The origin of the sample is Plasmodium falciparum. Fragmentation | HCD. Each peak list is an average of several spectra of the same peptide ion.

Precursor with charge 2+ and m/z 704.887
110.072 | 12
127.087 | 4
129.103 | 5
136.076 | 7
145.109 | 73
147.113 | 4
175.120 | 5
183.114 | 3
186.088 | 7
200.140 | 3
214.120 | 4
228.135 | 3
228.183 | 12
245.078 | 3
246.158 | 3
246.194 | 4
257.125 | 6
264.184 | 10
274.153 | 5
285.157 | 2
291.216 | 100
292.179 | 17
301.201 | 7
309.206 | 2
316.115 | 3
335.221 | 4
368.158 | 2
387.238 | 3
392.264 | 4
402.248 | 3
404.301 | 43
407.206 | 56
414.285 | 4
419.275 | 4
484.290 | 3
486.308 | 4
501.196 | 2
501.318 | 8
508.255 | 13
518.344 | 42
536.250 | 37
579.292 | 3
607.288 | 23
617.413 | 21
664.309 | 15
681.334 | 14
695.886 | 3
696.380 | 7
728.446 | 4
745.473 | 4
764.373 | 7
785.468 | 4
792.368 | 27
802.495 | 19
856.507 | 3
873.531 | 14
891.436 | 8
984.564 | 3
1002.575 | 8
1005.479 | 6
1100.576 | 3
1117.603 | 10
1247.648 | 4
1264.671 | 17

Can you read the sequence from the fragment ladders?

The neutral mass is 1407.759 Da for the 2+ precursor at m/z 704.887.

We read the y series from the C-terminus, starting from water plus a proton (19.018):
y1 291.216: +272.198 = K(+144.10)
y2 404.301: +113.085 = L/I
y3 518.344: +114.043 = N
y4 617.413: +99.069 = V
y5 745.473: +128.060 = Q
y6 802.495: +57.022 = G
y7 873.531: +71.036 = A
y8 1002.575: +129.044 = E
y9 1117.603: +115.028 = D
Final y -> MH+: 291.16 = F with the terminal +144.10

In the b series, reading runs from the N-terminus and begins at a proton (1.007):
b1 292.179: +291.172 = F with the terminal +144.10
b2 407.206: +115.027 = D
b3 536.250: +129.044 = E
b4 607.288: +71.038 = A
b5 664.309: +57.021 = G
b6 792.368: +128.059 = Q
b7 891.436: +99.068 = V
b8 1005.479: +114.043 = N
The last b ion falls 385.28 short of MH+ minus water, which corresponds to possibly K(+144.10) + L/I

Sequence matched: [iTRAQ4plex]-FDEAGQVNLK[iTRAQ4plex] (theoretical mass 1407.760 Da). Telling L from I takes more than these masses.

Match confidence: 0.99
Interpreted peaks:
  145.109 tag ion
  186.088 internal-GQ
  200.140 internal-QV-CO
  214.120 internal-VN
  228.135 internal-QV
  245.078 internal-DE
  257.125 internal-AGQ
  264.184 a(1)
  285.157 internal-GQV
  291.216 y(1)
  292.179 b(1)
  316.115 internal-DEA
  404.301 y(2)
  407.206 b(2)
  501.318 y(3)-NH3
  508.255 a(3)
  518.344 y(3)
  536.250 b(3)
  579.292 a(4)
  607.288 b(4)
  617.413 y(4)
  664.309 b(5)
  695.886 precursor-H2O++
  696.380 precursor-NH3++
  728.446 y(5)-NH3
  745.473 y(5)
  764.373 a(6)
  785.468 y(6)-NH3
  792.368 b(6)
  802.495 y(6)
  856.507 y(7)-NH3
  873.531 y(7)
  891.436 b(7)
  984.564 y(8)-H2O
  1002.575 y(8)
  1005.479 b(8)
  1117.603 y(9)